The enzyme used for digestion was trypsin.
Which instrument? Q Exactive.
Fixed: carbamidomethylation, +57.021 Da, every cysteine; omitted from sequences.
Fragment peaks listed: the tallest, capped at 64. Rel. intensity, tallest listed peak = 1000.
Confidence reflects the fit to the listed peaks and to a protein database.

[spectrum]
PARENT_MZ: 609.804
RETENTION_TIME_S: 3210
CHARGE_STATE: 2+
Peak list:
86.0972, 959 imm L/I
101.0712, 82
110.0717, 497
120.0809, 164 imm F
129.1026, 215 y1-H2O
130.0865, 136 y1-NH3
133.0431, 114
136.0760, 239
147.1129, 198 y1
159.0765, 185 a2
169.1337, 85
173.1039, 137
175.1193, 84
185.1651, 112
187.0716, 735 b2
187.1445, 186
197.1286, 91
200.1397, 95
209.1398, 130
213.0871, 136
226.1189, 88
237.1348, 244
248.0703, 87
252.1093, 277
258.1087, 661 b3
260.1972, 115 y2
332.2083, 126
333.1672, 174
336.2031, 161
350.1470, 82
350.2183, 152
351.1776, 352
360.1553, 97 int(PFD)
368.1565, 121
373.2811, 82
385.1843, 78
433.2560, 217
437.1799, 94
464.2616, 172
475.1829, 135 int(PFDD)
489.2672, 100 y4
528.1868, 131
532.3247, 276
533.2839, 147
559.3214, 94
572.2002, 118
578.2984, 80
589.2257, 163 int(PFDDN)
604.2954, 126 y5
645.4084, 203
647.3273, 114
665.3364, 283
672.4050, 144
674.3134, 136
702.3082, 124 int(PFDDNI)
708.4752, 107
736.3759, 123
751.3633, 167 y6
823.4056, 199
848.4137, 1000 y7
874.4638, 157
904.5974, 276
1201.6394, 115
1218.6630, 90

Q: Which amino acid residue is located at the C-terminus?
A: K (lysine).

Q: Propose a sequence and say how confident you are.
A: DAALPFDDNIK (confidence 0.99)